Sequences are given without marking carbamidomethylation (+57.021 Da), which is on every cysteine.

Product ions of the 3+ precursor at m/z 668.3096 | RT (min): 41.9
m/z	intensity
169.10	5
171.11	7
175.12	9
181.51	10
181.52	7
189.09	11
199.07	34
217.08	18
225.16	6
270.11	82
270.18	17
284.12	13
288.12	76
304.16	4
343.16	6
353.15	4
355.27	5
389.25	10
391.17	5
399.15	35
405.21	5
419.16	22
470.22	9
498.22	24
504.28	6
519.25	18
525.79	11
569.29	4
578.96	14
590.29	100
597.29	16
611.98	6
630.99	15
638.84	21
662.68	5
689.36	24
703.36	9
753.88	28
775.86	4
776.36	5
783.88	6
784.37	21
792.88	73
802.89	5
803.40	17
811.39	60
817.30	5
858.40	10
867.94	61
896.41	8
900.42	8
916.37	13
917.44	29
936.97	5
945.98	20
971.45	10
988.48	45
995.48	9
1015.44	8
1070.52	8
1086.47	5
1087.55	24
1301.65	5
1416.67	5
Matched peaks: internal PA = 169.10, internal VA = 171.11, y1 = 175.12, a2 = 189.09, b2-H2O = 199.07, b2 = 217.08, b3-H2O = 270.11, internal VVA = 270.18, internal PAD = 284.12, b3 = 288.12, y2 = 304.16, a4 = 391.17, internal PADD = 399.15, y3 = 405.21, b4 = 419.16, internal PADDV = 498.22, y4 = 519.25, y5 = 590.29, internal PADDVV = 597.29, y6 = 689.36, y15-H2O^2 = 783.88, y15-NH3^2 = 784.37, y15^2 = 792.88, y7 = 803.40, b8 = 817.30, y16^2 = 858.40, y8-NH3 = 900.42, b9 = 916.37, y8 = 917.44, y9-NH3 = 971.45, y9 = 988.48, b10 = 1015.44, y10-NH3 = 1070.52, b11 = 1086.47, y10 = 1087.55, y12 = 1301.65, y13 = 1416.67
Putative IDs:
  DTAMPADDVVANNVANTER (99%)
Modifications: none; Monoisotopic mass: 2001.9062 Da; Intensity explained: 70%; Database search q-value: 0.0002

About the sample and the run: Sample species: Chlamydomonas reinhardtii. Recorded for this sample: strain: CC-4422 (dhc1b-3, mt+); genotype: dhc1b-3 temperature-sensitive dynein-2 heavy chain mutant; material: cilia; treatment: 34 °C for 10 hours, in situ DSSO cross-linking; medium: Tris-acetate-phosphate (TAP); extract: DSSO cross-linked peptides, size exclusion chromatography fraction; fraction: SEC C4. Protease: trypsin. Instrument: Orbitrap Eclipse.